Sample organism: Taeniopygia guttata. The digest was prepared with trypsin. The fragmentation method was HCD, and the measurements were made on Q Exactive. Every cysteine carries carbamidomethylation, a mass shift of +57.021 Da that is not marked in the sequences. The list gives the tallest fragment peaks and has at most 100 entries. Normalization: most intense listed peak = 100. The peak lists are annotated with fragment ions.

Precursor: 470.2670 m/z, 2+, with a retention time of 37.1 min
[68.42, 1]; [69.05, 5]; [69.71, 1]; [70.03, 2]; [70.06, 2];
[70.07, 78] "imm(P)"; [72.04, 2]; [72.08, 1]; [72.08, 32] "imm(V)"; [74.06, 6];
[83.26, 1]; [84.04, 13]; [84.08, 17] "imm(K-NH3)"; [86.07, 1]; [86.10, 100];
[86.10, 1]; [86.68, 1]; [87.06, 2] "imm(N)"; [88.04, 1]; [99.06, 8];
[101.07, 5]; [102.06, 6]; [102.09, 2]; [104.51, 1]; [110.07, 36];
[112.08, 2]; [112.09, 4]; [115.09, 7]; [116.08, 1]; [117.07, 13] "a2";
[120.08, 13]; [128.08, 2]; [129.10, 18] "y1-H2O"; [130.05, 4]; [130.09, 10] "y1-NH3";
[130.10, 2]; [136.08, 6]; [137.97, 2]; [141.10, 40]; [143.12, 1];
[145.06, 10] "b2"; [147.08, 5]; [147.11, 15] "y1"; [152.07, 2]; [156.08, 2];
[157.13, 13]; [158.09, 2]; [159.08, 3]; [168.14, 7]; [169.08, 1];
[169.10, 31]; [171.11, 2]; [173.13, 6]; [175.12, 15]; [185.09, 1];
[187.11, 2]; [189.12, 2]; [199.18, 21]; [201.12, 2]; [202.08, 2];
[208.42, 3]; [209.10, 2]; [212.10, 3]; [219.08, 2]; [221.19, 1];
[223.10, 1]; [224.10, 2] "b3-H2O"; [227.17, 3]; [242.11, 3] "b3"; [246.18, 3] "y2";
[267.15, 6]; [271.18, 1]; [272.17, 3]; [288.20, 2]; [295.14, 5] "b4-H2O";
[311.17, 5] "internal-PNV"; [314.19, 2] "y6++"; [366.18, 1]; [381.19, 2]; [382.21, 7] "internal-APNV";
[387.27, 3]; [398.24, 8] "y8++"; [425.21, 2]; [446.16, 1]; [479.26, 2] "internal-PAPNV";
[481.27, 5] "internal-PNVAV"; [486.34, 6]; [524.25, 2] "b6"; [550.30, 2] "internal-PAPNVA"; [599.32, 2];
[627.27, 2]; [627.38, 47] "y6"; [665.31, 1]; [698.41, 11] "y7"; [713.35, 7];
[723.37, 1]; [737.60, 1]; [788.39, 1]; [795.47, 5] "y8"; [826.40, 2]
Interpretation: GSPAPNVAVK (confidence 98%)
Modifications: none
Formula: C41H70N12O13
Precursor mass error: +1.0 ppm
Explained intensity: 40%
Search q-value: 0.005
Protein's organism: Taeniopygia guttata
Precursor neutral mass: 938.519 Da
Order taken from the database: G1-S2, P5-N6, V7-A8